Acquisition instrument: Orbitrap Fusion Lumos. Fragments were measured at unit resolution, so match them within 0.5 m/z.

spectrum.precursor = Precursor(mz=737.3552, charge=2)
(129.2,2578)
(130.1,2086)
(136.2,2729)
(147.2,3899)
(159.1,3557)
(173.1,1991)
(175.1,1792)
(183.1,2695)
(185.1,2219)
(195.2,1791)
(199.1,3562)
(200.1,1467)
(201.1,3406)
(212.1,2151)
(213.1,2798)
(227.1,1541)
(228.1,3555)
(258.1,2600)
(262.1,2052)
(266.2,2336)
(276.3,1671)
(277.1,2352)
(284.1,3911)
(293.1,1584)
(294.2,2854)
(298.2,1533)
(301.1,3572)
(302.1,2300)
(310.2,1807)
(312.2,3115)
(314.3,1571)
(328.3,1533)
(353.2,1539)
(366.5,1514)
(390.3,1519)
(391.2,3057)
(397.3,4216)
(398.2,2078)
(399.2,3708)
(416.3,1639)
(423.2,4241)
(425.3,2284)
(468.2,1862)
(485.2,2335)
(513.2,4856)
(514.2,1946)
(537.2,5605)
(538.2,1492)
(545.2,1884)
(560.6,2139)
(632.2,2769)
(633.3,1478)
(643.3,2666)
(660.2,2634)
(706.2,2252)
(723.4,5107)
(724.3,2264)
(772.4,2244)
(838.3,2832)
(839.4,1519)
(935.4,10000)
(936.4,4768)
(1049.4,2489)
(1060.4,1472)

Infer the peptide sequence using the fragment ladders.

The precursor ion at m/z 737.3552 carries charge 2+, so its neutral mass is 1472.696 Da.

y series, C-terminal end first, starting from the mass of water plus a proton (19.018):
y1 147.2: +128.2 = K/Q
y2 276.3: +129.1 = E
y3 423.2: +146.9 = F
y4 537.2: +114.0 = N
y5 723.4: +186.2 = W
y6 838.3: +114.9 = D
y7 935.4: +97.1 = P
y8 1049.4: +114.0 = N
The last y ion falls 424.3 short of MH+, which corresponds to a gap that this step does not resolve

Here is the b series, read from the N-terminus and starting from a proton (1.007):
b2 199.1: +198.1 = a gap that may be P + T, or V + V (this step gives no order)
b3 312.2: +113.1 = L/I
b4 425.3: +113.1 = L/I

So far the sequence reads (198.1 Da)LLNPDWNFE(K/Q), with masses in place of the unread parts. Mass does not tell L from I, so L stands for either.

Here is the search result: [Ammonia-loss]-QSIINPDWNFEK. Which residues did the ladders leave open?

[Ammonia-loss]-QS accounts for the 198.1 gap (calc. 198.064).
Peptide mass: 1472.694 Da (calculated).

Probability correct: 99%
Annotated peaks: y7+ = 935.4; y4+ = 537.2; y5+ = 723.4; y7+ 13C = 936.4; y3+ = 423.2; a4+ = 397.3; a3+ = 284.1; y1+ = 147.2; b2+ = 199.1; immonium W = 159.1; b3+ = 312.2; b3-H2O+ = 294.2; y6+ = 838.3; y2-H2O+ = 258.1; y1-H2O+ = 129.2; y8+ = 1049.4; b4+ = 425.3; y5+ 13C = 724.3; y7++ = 468.2; y2+ = 276.3; y6+ 13C = 839.4; y4+ 13C = 538.2